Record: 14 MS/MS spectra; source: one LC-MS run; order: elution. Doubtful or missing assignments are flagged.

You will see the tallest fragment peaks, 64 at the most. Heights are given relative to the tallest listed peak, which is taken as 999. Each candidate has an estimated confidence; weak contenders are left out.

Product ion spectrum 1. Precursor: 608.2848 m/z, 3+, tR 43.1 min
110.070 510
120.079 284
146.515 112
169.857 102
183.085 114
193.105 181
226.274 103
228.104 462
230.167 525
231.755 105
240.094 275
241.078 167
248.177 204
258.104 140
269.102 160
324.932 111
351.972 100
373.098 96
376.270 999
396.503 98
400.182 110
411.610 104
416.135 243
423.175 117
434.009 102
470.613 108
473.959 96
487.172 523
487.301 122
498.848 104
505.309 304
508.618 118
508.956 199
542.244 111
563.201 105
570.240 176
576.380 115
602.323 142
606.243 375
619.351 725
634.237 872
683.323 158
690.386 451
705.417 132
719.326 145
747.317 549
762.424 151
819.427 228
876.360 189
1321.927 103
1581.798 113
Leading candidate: HMM(ox)AFIEQEANEK(tmt) (very likely, 95%)
Matched intensity: 69%
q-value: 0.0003
Fragment annotation: y1 (376.270) | y2 (505.309) | y3 (619.351) | y4 (690.386) | y5 (819.427) | b2 (269.102) | b3 (416.135) | b4 (487.172) | b5 (634.237) | b6 (747.317) | b7 (876.360) | y2-H2O (487.301) | y3-NH3 (602.323) | b4-CH4SO (423.175) | b5-CH4SO (570.240) | b6-CH4SO (683.323) | a5 (606.243) | a6 (719.326) | internal-EQ-H2O (240.094) | internal-EQ (258.104) | Imm-H (110.070) | Imm-F (120.079) | cleaved tag (230.167)

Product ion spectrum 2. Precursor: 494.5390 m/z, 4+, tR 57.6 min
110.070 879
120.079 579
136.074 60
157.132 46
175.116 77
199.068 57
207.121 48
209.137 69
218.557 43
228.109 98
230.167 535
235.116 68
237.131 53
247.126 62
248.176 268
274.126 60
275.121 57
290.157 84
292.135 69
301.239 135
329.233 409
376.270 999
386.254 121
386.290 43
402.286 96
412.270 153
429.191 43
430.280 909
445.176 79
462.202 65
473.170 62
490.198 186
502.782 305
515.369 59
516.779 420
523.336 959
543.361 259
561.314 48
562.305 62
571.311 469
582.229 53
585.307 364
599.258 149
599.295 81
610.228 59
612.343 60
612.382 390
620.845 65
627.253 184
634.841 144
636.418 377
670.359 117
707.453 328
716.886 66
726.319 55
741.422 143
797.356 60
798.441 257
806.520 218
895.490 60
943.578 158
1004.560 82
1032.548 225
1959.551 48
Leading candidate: (tmt)-VTLS(-h2o)EGPHHVALFK(tmt) (likely, 75%); (tmt)-VTLSE(-h2o)GPHHVALFK(tmt) (long shot, 15%)
Fragment annotation under the best match: y1 (376.270) | y2 (523.336) | y3 (636.418) | y4 (707.453) | y5 (806.520) | y6 (943.578) | y11++ (716.886) | b1 (329.233) | b2 (430.280) | b3 (543.361) | b4 (612.382) | b5 (741.422) | b6 (798.441) | b7 (895.490) | b8 (1032.548) | b8++ (516.779) | b9++ (585.307) | b10++ (634.841) | b11++ (670.359) | b2-H2O (412.270) | a1 (301.239) | a2 (402.286) | a3 (515.369) | a8 (1004.560) | internal-S(-h2o)E (199.068) | internal-PH-CO (207.121) | internal-HV-CO (209.137) | internal-PH (235.116) | internal-HV (237.131) | internal-HH-CO (247.126) | internal-HH (275.121) | internal-GPH (292.135) | internal-GPHH (429.191) | Imm-H (110.070) | Imm-F (120.079) | cleaved tag (230.167)

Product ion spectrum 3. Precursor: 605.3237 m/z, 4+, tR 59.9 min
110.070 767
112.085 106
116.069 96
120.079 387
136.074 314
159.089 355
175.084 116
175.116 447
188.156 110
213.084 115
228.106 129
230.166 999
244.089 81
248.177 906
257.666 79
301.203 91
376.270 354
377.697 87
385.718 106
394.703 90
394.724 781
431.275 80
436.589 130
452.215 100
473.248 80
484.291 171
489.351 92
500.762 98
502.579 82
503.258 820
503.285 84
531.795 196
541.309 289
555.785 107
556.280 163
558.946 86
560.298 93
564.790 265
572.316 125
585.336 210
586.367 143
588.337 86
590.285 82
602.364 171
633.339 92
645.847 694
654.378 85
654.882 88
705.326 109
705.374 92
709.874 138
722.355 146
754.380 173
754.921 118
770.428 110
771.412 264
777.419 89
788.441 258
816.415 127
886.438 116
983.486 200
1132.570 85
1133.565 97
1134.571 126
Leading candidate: (tmt)-ASDW(ox)K(tmt)LDQPDWTGRLR (very likely, 90%)
Matched intensity: 55%
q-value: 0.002
Taxon: Mus musculus
Fragment annotation: y1 (175.116) | y5 (602.364) | y6 (788.441) | y6++ (394.724) | y8++ (500.762) | y9++ (564.790) | b1 (301.203) | b3 (503.258) | b4 (705.326) | b5++ (531.795) | b6++ (588.337) | b7++ (645.847) | b8++ (709.874) | y4-NH3 (484.291) | y5-NH3 (585.336) | y6-H2O (770.428) | y6-NH3 (771.412) | y6-H2O++ (385.718) | y7-NH3 (886.438) | y8-NH3 (983.486) | y9-H2O++ (555.785) | y9-NH3++ (556.280) | internal-PD (213.084) | internal-DQ (244.089) | internal-K(tmt)LD (586.367) | Imm-R-NH3 (112.085) | Imm-W (159.089) | cleaved tag (230.166)

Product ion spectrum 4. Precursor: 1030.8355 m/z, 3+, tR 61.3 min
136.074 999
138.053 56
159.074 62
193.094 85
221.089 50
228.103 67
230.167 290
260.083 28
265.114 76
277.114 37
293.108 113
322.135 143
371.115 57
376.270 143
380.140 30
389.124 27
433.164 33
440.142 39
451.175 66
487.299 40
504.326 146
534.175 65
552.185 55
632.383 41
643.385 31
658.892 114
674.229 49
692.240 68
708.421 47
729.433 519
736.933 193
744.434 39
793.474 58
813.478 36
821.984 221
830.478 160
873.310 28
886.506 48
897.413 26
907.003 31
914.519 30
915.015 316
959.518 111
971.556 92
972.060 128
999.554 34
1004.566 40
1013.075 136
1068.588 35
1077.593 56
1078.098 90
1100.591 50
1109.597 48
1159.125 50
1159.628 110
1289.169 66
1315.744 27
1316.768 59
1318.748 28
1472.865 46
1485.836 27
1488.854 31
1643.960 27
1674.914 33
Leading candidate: TGYESGDYEM(ox)LGEGLGVK(tmt)ETPQQK(tmt) (near certain, 99%)
Matched intensity: 81%
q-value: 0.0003
Taxon: Mus musculus
Fragment annotation: y1 (376.270) | y2 (504.326) | y3 (632.383) | y4 (729.433) | y5 (830.478) | y6 (959.518) | y7 (1316.768) | y7++ (658.892) | y8++ (708.421) | y9 (1472.865) | y9++ (736.933) | y10++ (793.474) | y11++ (821.984) | y12++ (886.506) | y13++ (915.015) | y14++ (971.556) | y16++ (1109.597) | b2 (159.074) | b3 (322.135) | b4 (451.175) | b8 (873.310) | y2-NH3 (487.299) | y11-NH3++ (813.478) | y16-CH4SO++ (1077.593) | y16-H2O++ (1100.591) | b4-H2O (433.164) | b7-H2O (692.240) | internal-GY-CO (193.094) | internal-GY (221.089) | internal-SGD (260.083) | internal-YE-CO (265.114) | internal-YE (293.108) | internal-YES (380.140) | internal-ESGD (389.124) | internal-YEM(ox) (440.142) | internal-GVK(tmt)E (643.385) | Imm-Y (136.074) | cleaved tag (230.167) | y14++ 13C (972.060) | y16-CH4SO++ 13C (1078.098)

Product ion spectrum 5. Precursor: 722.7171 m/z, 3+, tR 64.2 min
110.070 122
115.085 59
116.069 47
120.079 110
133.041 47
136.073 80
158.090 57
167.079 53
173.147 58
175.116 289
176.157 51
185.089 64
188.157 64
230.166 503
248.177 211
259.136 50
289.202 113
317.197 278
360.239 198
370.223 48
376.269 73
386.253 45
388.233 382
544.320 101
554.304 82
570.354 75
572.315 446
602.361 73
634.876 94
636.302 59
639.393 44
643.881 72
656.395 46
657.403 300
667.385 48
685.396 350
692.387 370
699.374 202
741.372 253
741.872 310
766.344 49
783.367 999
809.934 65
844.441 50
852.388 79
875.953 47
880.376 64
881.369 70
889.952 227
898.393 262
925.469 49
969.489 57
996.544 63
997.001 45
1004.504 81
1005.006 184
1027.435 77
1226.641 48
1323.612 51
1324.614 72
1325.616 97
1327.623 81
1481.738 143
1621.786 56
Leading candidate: (tmt)-SAPSIPK(tmt)EN(deam)FSC(cam)LTR (near certain, 99%)
Matched intensity: 76%
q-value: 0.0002
Taxon: Mus musculus
Fragment annotation: y1 (175.116) | y5 (636.302) | y6 (783.367) | y7 (898.393) | y8 (1027.435) | y10 (1481.738) | y10++ (741.372) | y13++ (889.952) | y14++ (925.469) | b1 (317.197) | b2 (388.233) | b4 (572.315) | b5 (685.396) | b7++ (570.354) | b8++ (634.876) | b9++ (692.387) | y1-NH3 (158.090) | y2-NH3 (259.136) | y6-NH3 (766.344) | y7-H2O (880.376) | y7-NH3 (881.369) | b2-H2O (370.223) | b4-H2O (554.304) | b5-H2O (667.385) | a1 (289.202) | a2 (360.239) | a4 (544.320) | a5 (657.403) | internal-PS-H2O (167.079) | internal-PS (185.089) | internal-PK(tmt)EN(deam) (699.374) | Imm-F (120.079) | Imm-C(cam) (133.041) | cleaved tag (230.166) | y10++ 13C (741.872)

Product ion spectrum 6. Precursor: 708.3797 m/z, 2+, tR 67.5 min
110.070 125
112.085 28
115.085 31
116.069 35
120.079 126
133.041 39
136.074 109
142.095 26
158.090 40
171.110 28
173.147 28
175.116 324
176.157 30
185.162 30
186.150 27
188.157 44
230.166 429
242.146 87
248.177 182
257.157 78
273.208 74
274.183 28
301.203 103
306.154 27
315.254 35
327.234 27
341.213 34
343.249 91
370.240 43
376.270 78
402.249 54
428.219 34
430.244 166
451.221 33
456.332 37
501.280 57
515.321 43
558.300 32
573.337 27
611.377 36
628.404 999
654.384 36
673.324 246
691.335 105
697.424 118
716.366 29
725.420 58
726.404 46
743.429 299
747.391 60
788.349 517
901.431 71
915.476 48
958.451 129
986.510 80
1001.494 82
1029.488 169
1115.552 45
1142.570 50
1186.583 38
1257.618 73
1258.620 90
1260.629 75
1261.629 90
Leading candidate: (tmt)-AEAGDN(deam)LGALVR (near certain, 99%)
Matched intensity: 69%
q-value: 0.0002
Taxon: Mus musculus
Fragment annotation: y1 (175.116) | y2 (274.183) | y5 (515.321) | y6 (628.404) | y7 (743.429) | y9 (915.476) | y10 (986.510) | y11 (1115.552) | b1 (301.203) | b2 (430.244) | b3 (501.280) | b4 (558.300) | b5 (673.324) | b6 (788.349) | b7 (901.431) | b8 (958.451) | b9 (1029.488) | b10 (1142.570) | y1-NH3 (158.090) | y2-NH3 (257.157) | y3-NH3 (370.240) | y6-NH3 (611.377) | y7-NH3 (726.404) | a1 (273.208) | a2 (402.249) | a9 (1001.494) | internal-LG (171.110) | internal-LGA (242.146) | internal-GALV (341.213) | Imm-R-NH3 (112.085) | cleaved tag (230.166)

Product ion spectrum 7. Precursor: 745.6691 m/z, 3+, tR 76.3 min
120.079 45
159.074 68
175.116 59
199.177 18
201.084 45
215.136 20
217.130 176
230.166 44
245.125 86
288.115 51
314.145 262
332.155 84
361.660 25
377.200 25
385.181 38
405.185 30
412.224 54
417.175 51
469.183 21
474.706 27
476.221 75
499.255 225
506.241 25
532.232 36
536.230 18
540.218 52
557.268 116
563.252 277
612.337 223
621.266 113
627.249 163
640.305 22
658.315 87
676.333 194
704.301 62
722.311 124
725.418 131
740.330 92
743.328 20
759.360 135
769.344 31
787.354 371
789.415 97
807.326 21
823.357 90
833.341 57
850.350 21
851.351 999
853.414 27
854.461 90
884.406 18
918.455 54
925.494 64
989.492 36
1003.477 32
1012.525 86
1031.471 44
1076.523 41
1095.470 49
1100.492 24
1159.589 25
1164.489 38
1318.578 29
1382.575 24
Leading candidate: (tmt)-M(ox)EDTEPFSAELLSAMM(diox)R (toss-up, 50%); (tmt)-M(ox)EDTEPFSAELLSAM(diox)MR (toss-up, 40%)
Taxon: Mus musculus
Fragment annotation under the best match: y1 (175.116) | y3 (469.183) | y4 (540.218) | y5 (627.249) | y6 (740.330) | y7 (853.414) | b1 (377.200) | b2 (506.241) | b3 (621.266) | b4 (722.311) | b5 (851.351) | b7 (1095.470) | b10 (1382.575) | b3-CH4SO (557.268) | b4-CH4SO (658.315) | b4-H2O (704.301) | b5-CH4SO (787.354) | b5-H2O (833.341) | b6-CH4SO (884.406) | b7-CH4SO (1031.471) | b8-H2O (1164.489) | b10-CH4SO (1318.578) | a5 (823.357) | internal-SAE (288.115) | internal-PFS-H2O (314.145) | internal-PFS (332.155) | internal-PFSAE (532.232) | Imm-F (120.079) | cleaved tag (230.166)

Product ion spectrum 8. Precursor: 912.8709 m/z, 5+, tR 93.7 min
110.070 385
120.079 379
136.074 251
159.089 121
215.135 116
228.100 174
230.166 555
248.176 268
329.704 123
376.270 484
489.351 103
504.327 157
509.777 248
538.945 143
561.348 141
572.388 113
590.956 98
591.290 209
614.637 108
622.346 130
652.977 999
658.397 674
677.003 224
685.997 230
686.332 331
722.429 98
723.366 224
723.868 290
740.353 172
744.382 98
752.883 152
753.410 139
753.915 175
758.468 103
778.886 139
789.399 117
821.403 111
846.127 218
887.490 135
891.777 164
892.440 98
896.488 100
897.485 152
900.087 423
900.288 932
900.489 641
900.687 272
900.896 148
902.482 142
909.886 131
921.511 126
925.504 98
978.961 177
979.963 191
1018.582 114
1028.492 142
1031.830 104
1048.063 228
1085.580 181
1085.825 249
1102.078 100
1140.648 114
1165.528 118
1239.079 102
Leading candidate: (tmt)-GGK(tmt)VVNDDC(cam)THEADVYIESGIIQQVGRELM(ox)IPGGAK(tmt) isolated at M+1 (very likely, 90%)
Matched intensity: 40%
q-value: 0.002
Taxon: Mus musculus
Fragment annotation: y1 (376.270) | y3 (504.327) | y4 (561.348) | y5 (658.397) | y5++ (329.704) | y15++ (921.511) | b8++ (622.346) | b10++ (752.883) | b12+++ (590.956) | b13+++ (614.637) | b14++ (978.961) | b14+++ (652.977) | b15++ (1028.492) | b15+++ (685.997) | b16+++ (740.353) | Imm-H (110.070) | Imm-Y (136.074) | cleaved tag (230.166) | b12+++ 13C (591.290) | b15+++ 13C (686.332)

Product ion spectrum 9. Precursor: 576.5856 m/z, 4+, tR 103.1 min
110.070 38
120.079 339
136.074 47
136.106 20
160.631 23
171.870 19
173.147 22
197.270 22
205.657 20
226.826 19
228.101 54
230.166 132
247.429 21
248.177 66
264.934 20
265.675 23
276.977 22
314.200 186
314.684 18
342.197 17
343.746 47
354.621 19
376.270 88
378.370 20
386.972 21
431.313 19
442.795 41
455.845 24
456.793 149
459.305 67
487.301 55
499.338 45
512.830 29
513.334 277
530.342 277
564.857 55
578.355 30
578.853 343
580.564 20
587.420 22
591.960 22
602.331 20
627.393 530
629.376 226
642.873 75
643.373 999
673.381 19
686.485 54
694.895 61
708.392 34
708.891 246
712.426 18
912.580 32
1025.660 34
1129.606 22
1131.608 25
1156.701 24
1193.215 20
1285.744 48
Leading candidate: (tmt)-K(tmt)VPELMEMFLPAT(-h2o)K(tmt) (very likely, 90%)
Matched intensity: 75%
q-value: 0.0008
Taxon: Mus musculus
Fragment annotation: y1 (376.270) | y2 (459.305) | y3 (530.342) | y3++ (265.675) | y4 (627.393) | y4++ (314.200) | b1 (587.420) | b2 (686.485) | b2++ (343.746) | b4 (912.580) | b4++ (456.793) | b5 (1025.660) | b5++ (513.334) | b6 (1156.701) | b6++ (578.853) | b7 (1285.744) | b7++ (643.373) | b8++ (708.891) | y8-H2O (1129.606) | Imm-F (120.079) | cleaved tag (230.166)

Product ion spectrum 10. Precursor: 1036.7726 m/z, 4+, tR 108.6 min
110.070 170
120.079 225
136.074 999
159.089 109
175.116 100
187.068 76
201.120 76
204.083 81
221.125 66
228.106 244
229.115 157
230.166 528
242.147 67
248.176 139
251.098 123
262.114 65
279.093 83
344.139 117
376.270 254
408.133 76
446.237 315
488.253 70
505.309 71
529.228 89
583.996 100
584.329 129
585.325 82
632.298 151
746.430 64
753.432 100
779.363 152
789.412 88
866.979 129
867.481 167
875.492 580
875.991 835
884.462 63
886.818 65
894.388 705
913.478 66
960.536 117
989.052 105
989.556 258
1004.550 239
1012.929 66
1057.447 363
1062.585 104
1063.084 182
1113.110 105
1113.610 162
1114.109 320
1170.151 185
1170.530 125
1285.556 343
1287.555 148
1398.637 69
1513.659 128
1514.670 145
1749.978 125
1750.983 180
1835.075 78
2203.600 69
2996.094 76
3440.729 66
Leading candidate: (tmt)-TN(deam)GEFDYLDLDYEITFGGIPFSGK(tmt)PSSSNRK(tmt) isolated at M+1 (very likely, 90%)
Matched intensity: 80%
Taxon: Mus musculus
Fragment annotation: y1 (376.270) | y7 (1004.550) | y10++ (753.432) | y12 (1749.978) | y12++ (875.492) | y12+++ (583.996) | y14++ (960.536) | y15++ (989.052) | y16++ (1062.585) | y17++ (1113.110) | b2 (446.237) | b4 (632.298) | b5 (779.363) | b6 (894.388) | b7 (1057.447) | b8 (1170.530) | b9 (1285.556) | b10 (1398.637) | b11 (1513.659) | y12-NH3++ (866.979) | internal-GE (187.068) | internal-LD-CO (201.120) | internal-LD (229.115) | internal-DY-CO (251.098) | internal-FGG (262.114) | internal-DY (279.093) | internal-DLD (344.139) | internal-DYE (408.133) | internal-PFSGK(tmt) (746.430) | Imm-F (120.079) | Imm-Y (136.074) | cleaved tag (230.166) | y12+++ 13C (584.329) | y12-NH3++ 13C (867.481) | y12++ 13C (875.991) | y15++ 13C (989.556) | y16++ 13C (1063.084) | y17++ 13C (1113.610) | y17++ 13C2 (1114.109) | b11 13C (1514.670) | y12 13C (1750.983)

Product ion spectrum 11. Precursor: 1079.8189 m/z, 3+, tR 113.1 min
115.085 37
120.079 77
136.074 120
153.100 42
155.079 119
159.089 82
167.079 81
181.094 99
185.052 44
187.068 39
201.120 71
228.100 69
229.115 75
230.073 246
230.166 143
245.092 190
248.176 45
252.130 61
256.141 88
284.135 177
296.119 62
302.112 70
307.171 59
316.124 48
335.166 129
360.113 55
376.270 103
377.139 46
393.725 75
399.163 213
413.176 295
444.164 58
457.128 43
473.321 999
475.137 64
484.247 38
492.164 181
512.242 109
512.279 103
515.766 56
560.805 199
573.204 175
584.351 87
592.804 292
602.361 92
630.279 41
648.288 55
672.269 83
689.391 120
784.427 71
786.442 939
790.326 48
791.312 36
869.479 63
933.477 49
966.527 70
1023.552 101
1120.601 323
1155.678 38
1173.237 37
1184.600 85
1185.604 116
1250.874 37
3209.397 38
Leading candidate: DNFDIGEVC(cam)PWEVYDLTPGPM(ox)PSEPK(tmt) (very likely, 90%)
Matched intensity: 84%
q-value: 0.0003
Taxon: Mus musculus
Fragment annotation: y1 (376.270) | y2 (473.321) | y3 (602.361) | y4 (689.391) | y5 (786.442) | y5++ (393.725) | y6 (933.477) | y7++ (515.766) | y9 (1184.600) | y9++ (592.804) | b2 (230.073) | b3 (377.139) | b4 (492.164) | b7 (791.312) | y3-H2O (584.351) | y6-CH4SO (869.479) | y7-CH4SO (966.527) | y8-CH4SO (1023.552) | y9-CH4SO (1120.601) | y9-CH4SO++ (560.805) | b3-NH3 (360.113) | b4-NH3 (475.137) | internal-PG (155.079) | internal-GE (187.068) | internal-DI-CO (201.120) | internal-DI (229.115) | internal-PM(ox) (245.092) | internal-PGP (252.130) | internal-PW-CO (256.141) | internal-PW (284.135) | internal-GPM(ox) (302.112) | internal-WE (316.124) | internal-PGPM(ox) (399.163) | internal-PWE (413.176) | internal-C(cam)PW (444.164) | internal-PWEV (512.242) | internal-C(cam)PWE (573.204) | internal-PWEVYD (790.326) | Imm-F (120.079) | Imm-Y (136.074) | Imm-W (159.089) | cleaved tag (230.166) | y9 13C (1185.604)

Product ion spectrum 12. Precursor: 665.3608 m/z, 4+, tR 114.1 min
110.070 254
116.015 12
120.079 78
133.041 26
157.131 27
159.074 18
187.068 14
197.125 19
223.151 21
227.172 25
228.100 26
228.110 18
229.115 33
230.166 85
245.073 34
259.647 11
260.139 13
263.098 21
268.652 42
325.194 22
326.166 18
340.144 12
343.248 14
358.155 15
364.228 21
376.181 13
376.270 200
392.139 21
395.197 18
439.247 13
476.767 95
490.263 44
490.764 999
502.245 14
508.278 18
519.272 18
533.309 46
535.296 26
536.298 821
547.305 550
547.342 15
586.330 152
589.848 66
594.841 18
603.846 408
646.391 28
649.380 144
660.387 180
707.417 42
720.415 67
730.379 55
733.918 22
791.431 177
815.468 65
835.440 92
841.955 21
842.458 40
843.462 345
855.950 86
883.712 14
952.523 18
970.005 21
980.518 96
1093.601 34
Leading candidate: (tmt)-LGAN(deam)SGLHIIIFDEIDAIC(cam)K(tmt) (very likely, 95%)
Matched intensity: 89%
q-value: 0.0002
Taxon: Mus musculus
Fragment annotation: y1 (376.270) | y2 (536.298) | y2++ (268.652) | y3 (649.380) | y3++ (325.194) | y4 (720.415) | y5 (835.440) | b1 (343.248) | b4 (586.330) | b6 (730.379) | b7 (843.462) | b8 (980.518) | b8++ (490.764) | b9 (1093.601) | b9++ (547.305) | b10++ (603.846) | b11++ (660.387) | b12++ (733.918) | b13++ (791.431) | b14++ (855.950) | b16++ (970.005) | y2-NH3 (519.272) | y2-NH3++ (260.139) | b10-H2O++ (594.841) | a7 (815.468) | a8 (952.523) | internal-AN(deam)-CO (159.074) | internal-AN(deam) (187.068) | internal-II (227.172) | internal-ID (229.115) | internal-DE (245.073) | internal-FD (263.098) | internal-DEI-H2O (340.144) | internal-DEI (358.155) | internal-LHI (364.228) | internal-IFD (376.181) | internal-FDE (392.139) | internal-SGLH (395.197) | Imm-H (110.070) | Imm-F (120.079) | Imm-C(cam) (133.041) | cleaved tag (230.166)

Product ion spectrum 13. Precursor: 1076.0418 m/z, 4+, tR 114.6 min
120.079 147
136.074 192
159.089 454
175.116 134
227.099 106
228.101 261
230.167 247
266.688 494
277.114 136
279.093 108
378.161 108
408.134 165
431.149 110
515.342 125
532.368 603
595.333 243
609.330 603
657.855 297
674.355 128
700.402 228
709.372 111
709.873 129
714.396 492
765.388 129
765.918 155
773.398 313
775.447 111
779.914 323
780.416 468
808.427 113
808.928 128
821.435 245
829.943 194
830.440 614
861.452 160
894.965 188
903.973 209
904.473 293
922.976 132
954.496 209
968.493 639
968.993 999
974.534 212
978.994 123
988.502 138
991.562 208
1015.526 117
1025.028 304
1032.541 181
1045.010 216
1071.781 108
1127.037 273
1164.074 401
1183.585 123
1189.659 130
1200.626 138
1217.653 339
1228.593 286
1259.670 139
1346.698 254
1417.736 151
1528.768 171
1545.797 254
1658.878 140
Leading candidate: (tmt)-SYLRELPEPLMTFELYDEWIQASNIQEQDK(tmt)R isolated at M+1 (near certain, 99%)
Matched intensity: 86%
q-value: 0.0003
Taxon: Mus musculus
Fragment annotation: y1 (175.116) | y2 (532.368) | y2++ (266.688) | y4 (775.447) | y6 (1032.541) | y8 (1259.670) | y9 (1346.698) | y10 (1417.736) | y10++ (709.372) | y11 (1545.797) | y11++ (773.398) | y12 (1658.878) | y12++ (829.943) | y13++ (922.976) | y15++ (1045.010) | b6 (991.562) | b8 (1217.653) | b8++ (609.330) | b9++ (657.855) | b10++ (714.396) | b11++ (779.914) | b12++ (830.440) | b13++ (903.973) | b14++ (968.493) | b15++ (1025.028) | b17++ (1164.074) | b18++ (1228.593) | y2-NH3 (515.342) | y6-NH3 (1015.526) | y11-NH3 (1528.768) | y14-NH3++ (978.994) | b5-NH3 (861.452) | b6-NH3 (974.534) | b8-NH3 (1200.626) | b12-H2O++ (821.435) | b13-H2O++ (894.965) | a8 (1189.659) | internal-PE (227.099) | internal-FE (277.114) | internal-YD (279.093) | internal-TFE (378.161) | internal-YDE (408.134) | internal-DEW (431.149) | Imm-F (120.079) | Imm-Y (136.074) | Imm-W (159.089) | cleaved tag (230.167) | y10++ 13C (709.873) | b11++ 13C (780.416) | b13++ 13C (904.473) | b14++ 13C (968.993)

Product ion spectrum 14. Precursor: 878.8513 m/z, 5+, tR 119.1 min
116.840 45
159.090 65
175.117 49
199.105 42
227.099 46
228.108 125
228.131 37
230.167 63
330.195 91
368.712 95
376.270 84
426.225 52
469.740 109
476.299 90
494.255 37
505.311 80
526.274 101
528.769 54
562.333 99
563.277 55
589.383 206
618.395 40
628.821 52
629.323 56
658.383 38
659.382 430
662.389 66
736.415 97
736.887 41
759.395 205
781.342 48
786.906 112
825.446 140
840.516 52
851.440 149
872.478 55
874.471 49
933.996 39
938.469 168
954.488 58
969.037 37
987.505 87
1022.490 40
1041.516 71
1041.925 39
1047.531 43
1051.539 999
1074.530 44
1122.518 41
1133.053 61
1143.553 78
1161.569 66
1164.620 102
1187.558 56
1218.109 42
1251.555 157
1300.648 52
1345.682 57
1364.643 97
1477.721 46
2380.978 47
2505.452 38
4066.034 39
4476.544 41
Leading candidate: (tmt)-LVSDDLDSSLANLVGNLGIGN(deam)GTTK(tmt)N(deam)DVSWSQPGEK(tmt) (very likely, 85%); none of these (long shot, 15%)
Matched intensity: 29%
Taxon: Mus musculus
Fragment annotation: y1 (376.270) | y2 (505.311) | y3 (562.333) | y4 (659.382) | y4++ (330.195) | y6 (874.471) | y17++ (1133.053) | y19++ (1218.109) | b5 (759.395) | b6 (872.478) | b7 (987.505) | b8 (1074.530) | b9 (1161.569) | b11 (1345.682) | b9-H2O (1143.553) | internal-GIG (228.131) | Imm-W (159.090) | cleaved tag (230.167)

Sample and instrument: Sample: Mus musculus. Digestion of the proteins employed trypsin. The spectra come from Orbitrap Exploris 240, and fragmentation was by HCD.